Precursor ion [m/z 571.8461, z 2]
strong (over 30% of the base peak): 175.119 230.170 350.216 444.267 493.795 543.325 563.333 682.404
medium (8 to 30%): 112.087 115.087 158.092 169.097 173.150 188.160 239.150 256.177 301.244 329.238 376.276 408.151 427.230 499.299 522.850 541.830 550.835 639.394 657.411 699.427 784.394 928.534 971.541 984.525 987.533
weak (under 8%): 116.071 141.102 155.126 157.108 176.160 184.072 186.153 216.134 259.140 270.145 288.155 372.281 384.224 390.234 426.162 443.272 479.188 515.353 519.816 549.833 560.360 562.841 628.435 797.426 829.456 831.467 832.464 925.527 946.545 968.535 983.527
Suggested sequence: [+229.1629]-VDVRPATR
Match confidence: fairly confident, 90%
Error: +0.5 ppm
Cleavages seen: 5 of 7
Protein match: Cleavage and polyadenylation specificity factor subunit 7 (CPSF7, Q8N684)
Protein positions: 155-162
Taxon: Homo sapiens
Order taken from the database: P5-T7
Peak labels: 112.087 is immonium R-NH3, 157.108 is y1-H2O, 158.092 is y1-NH3, 175.119 is y1, 230.170 is cleaved tag, 259.140 is y2-NH3, 270.145 is int(PAT), 301.244 is a1, 329.238 is b1, 350.216 is b4++, 390.234 is b5-NH3++, 427.230 is y4-NH3, 444.267 is b2, 543.325 is b3, 562.841 is prec-H2O++, 563.333 is prec-NH3++, 682.404 is b4-NH3, 699.427 is b4, 797.426 is y7-NH3

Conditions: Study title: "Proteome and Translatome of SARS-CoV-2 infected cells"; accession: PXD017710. The sample was prepared from Homo sapiens. The sample: run type: fraction series; material: cells; fraction: 4. Proteolysis was carried out with trypsin. Spectra were acquired by HCD fragmentation; the instrument was Q Exactive HF.